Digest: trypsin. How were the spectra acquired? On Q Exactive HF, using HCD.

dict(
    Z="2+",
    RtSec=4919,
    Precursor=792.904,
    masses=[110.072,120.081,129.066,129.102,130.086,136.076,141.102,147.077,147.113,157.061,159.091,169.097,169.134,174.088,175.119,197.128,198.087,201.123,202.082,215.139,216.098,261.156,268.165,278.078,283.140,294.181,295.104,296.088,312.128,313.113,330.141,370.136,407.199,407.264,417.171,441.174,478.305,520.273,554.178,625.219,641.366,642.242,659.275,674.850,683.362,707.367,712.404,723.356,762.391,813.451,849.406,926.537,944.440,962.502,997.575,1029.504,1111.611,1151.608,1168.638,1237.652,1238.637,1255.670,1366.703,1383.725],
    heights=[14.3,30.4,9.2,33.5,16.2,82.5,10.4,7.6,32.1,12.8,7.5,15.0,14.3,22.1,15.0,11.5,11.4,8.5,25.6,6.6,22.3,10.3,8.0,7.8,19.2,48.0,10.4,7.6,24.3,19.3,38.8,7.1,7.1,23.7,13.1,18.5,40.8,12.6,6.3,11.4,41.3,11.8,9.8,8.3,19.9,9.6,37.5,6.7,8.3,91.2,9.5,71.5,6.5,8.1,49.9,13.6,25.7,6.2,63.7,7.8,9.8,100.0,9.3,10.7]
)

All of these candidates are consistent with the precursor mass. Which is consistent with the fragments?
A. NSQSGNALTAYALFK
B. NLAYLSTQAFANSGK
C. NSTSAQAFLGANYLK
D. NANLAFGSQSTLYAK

Answer: A, NSQSGNALTAYALFK. Matched b and y fragment ions: 18 for A, 2 for B, 3 for C and 1 for D.

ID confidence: near certain
Peak labels: 1255.67 y12, 813.45 y7, 136.08 immonium Y, 926.54 y8, 1168.64 y11, 997.58 y9, 294.18 y2, 641.37 y5, 478.31 y4, 330.14 b3, 712.40 y6, 129.10 y1-H2O, 147.11 y1, 120.08 immonium F, 1111.61 y10, 202.08 b2, 312.13 b3-H2O, 407.26 y3, 216.10 internal SQ, 174.09 a2, 683.36 y13-H2O++, 313.11 b3-NH3, 130.09 y1-NH3, 417.17 b4, 642.24 b7-NH3, 197.13 internal LT-H2O, 198.09 internal SQ-H2O, 1383.73 y13, 659.28 b7, 1238.64 y12-NH3, 1366.70 y13-NH3, 1237.65 y12-H2O, 215.14 internal LT, 944.44 b10, 1151.61 y11-NH3